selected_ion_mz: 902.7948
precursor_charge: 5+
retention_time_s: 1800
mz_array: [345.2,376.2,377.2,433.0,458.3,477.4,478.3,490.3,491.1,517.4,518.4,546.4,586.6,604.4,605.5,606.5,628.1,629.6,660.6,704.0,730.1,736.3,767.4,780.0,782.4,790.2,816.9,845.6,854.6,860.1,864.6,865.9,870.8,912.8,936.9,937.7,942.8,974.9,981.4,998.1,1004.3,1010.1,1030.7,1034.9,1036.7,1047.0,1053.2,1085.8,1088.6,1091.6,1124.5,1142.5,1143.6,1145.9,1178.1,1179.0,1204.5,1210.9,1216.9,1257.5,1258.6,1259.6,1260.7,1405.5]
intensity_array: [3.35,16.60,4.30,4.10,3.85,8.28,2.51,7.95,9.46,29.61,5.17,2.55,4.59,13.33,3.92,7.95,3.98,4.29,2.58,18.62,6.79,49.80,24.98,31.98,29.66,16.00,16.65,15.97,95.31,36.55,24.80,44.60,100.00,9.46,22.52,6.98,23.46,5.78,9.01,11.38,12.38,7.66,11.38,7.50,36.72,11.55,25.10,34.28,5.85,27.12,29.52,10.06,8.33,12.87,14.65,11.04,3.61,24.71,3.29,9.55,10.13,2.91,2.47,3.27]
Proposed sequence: [+229.1629]-DGDSYDPYDFS[+79.9663]DTEEEMPQVHT[+79.9663]PK[+229.1629]TADSQETK[+229.1629]
Match probability: 0.35
Lower-ranked matches: [+229.1629]-DGDSYDPYDFSDTEEEMPQVHT[+79.9663]PK[+229.1629]TADS[+79.9663]QETK[+229.1629] (0.20); [+229.1629]-DGDSYDPYDFS[+79.9663]DTEEEMPQVHTPK[+229.1629]TADS[+79.9663]QETK[+229.1629] (0.10); [+229.1629]-DGDSYDPYDFSDT[+79.9663]EEEMPQVHT[+79.9663]PK[+229.1629]TADSQETK[+229.1629] (0.05)
The peaks do not settle the modification site.
Measured neutral mass: 4508.938 Da
What each peak is for the leading candidate:
mz,ion
345.2,b1
376.2,y1
377.2,y1 iso1
477.4,y2
478.3,y2 iso1
517.4,b3
518.4,b3 iso1
604.4,b4
605.5,b4 iso1
606.5,y3
767.4,b5
864.6,b6-H2O
865.9,y18^3
1091.6,y8-NH3
1124.5,b8-H2O
1142.5,b8
1143.6,b8 iso1
1178.1,y25^3
1257.5,b9

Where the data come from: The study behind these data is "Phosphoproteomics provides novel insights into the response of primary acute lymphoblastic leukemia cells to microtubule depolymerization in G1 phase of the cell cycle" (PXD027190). The sample was sourced from Homo sapiens. The study asks which protein expression and phosphorylation changes follow microtubule depolymerization by vincristine in G1-phase primary acute lymphoblastic leukemia cells. Elutriated G1 cells were treated with vehicle or vincristine for 12 h, with or without palbociclib pretreatment to block death induction, in biological triplicate and measured by TMT-multiplexed phosphoproteomics and total proteomics. RIPA lysis, FASP trypsin/LysC digestion, TMT10-plex labelling, TiO2 and Fe-NTA phosphopeptide enrichment, basic pH RP fractionation into 18 super-fractions, nanoLC C18, Orbitrap Fusion Lumos SPS-MS3. Recorded for this sample: strain: ALL-5 primary acute lymphoblastic leukemia cells; material: cells (G1 phase, elutriated); health: acute lymphoblastic leukemia; medium: Iscove's Modified Dulbecco's Medium with supplements; extract: phosphopeptide enriched (TiO2 and Fe-NTA). The enzyme used for digestion was trypsin. The peptides were measured on Orbitrap Fusion Lumos. Fragment tolerance: 0.5 m/z.